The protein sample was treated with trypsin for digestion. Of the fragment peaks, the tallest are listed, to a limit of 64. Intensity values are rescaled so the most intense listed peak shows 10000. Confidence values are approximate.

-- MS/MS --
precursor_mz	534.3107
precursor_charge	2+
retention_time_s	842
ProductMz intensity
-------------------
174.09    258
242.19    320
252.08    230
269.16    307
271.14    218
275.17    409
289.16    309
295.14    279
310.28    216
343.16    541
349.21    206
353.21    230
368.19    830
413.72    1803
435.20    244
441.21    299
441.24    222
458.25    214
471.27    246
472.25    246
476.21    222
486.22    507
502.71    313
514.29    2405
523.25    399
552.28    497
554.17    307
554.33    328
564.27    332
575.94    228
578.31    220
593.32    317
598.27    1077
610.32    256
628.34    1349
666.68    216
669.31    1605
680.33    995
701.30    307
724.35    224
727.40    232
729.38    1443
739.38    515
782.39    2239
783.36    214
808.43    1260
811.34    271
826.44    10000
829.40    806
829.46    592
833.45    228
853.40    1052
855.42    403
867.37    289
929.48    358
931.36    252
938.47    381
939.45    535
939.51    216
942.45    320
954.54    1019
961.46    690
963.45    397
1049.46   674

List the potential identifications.
LKPTNPAAQK
Match confidence: 0.99
Lower-ranked matches: n/a

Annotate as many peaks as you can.
y2 = 275.17, y5 = 514.29, y6 = 628.34, y7 = 729.38, y8 = 826.44, y8++ = 413.72, y9 = 954.54, b2 = 242.19, b5 = 554.33, y8-H2O = 808.43, b5-NH3++ = 269.16, AAQ internal = 271.14, KPTN internal = 441.24, PTNPAA internal = 552.28

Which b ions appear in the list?
b2 and b5.

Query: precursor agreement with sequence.
The theoretical value, m/z 534.3140, yields a relative error of -6.2 ppm.

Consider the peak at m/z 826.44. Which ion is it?
The peak at m/z 826.44 is the ion y8, which here means the last 8 residues (PTNPAAQK), charge 1+.